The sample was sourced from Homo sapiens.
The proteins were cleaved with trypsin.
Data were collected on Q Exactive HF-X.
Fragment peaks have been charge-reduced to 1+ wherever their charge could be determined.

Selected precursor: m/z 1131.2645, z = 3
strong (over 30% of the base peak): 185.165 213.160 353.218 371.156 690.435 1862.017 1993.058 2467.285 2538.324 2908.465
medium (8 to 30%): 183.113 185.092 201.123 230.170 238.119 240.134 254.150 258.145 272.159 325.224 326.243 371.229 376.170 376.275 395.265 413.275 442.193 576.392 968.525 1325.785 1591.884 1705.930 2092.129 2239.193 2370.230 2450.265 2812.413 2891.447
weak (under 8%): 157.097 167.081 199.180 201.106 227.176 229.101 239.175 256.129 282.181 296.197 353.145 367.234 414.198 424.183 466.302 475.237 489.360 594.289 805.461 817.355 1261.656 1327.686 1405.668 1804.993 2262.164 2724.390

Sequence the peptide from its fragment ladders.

The precursor sits at m/z 1131.2645 with charge 3+, so the neutral mass is 3390.772 Da.

y ions read from the C-terminal end; the starting point is water plus a proton (19.018):
y1 376.275: +357.257 = K(+229.16)
y2 489.360: +113.085 = L/I
y3 576.392: +87.032 = S
y4 690.435: +114.043 = N
y5 805.461: +115.026 = D
y6 968.525: +163.064 = Y
y7 1325.785: +357.260 = K(+229.16)
y9 1591.884: +266.099 = a gap, perhaps E + H
y10 1705.930: +114.046 = N
y11 1804.993: +99.063 = V
y12 1862.017: +57.024 = G
y13 1993.058: +131.041 = M
y14 2092.129: +99.071 = V
y15 2239.193: +147.064 = F
y16 2370.230: +131.037 = M
y17 2467.285: +97.055 = P
y18 2538.324: +71.039 = A
y? 2724.390: +186.066 = a gap, perhaps W, or A + D, or E + G
y? 2908.465: +184.075 = a gap, perhaps P + S
MH+ minus the last y ion: 483.31 = an unresolved gap

Start at 1.007 (a proton) and follow the b series from the N-terminus:
b2 213.160: +212.153 = a gap, perhaps L/I + V
b3 326.243: +113.083 = L/I
b4 413.275: +87.032 = S

The complement of y 2908.465 lies 71.05 from b 413.275: A

Together the steps give <gap 212.153>LSA<gap 184.075><gap 186.066>APMFVMGVN<gap 266.099>K(tmt)YDNSLK(tmt), with each open stretch written as its mass. L stands for leucine or isoleucine, which have the same mass.

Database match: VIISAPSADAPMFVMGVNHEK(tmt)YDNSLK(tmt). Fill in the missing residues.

VI weighs 212.152, for the gap of 212.153.
PS weighs 184.085, for the gap of 184.075.
AD weighs 186.064, for the gap of 186.066.
HE weighs 266.102, for the gap of 266.099.
Whole peptide: calculated 3390.772 Da, measured 3390.772.

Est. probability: 99%
Assigned peaks: internal GV 157.097, internal PS-H2O 167.081, internal IS-H2O 183.113, internal PS 185.092, a2 185.165, internal II-CO 199.180, internal PM-CO 201.106, internal IS 201.123, b2 213.160, internal II 227.176, internal PM 229.101, tag ion 230.170, internal SAP-H2O 238.119, internal ISA-H2O 254.150, internal SAP 256.129, internal ISA 272.159, b3 326.243, internal PSAD 371.156, internal PMF 376.170, y1 376.275, b4-H2O 395.265, b4 413.275, internal PSADA 442.193, b5-H2O 466.302, internal PMFV 475.237, y2 489.360, y3 576.392, y4 690.435, y5 805.461, y6 968.525, y7 1325.785, y9 1591.884, y10 1705.930, y11 1804.993, y12 1862.017, y13 1993.058, y14 2092.129, y15 2239.193, y16 2370.230, y17-NH3 2450.265, y17 2467.285, y18 2538.324, y20 2724.390, y22-NH3 2891.447, y22 2908.465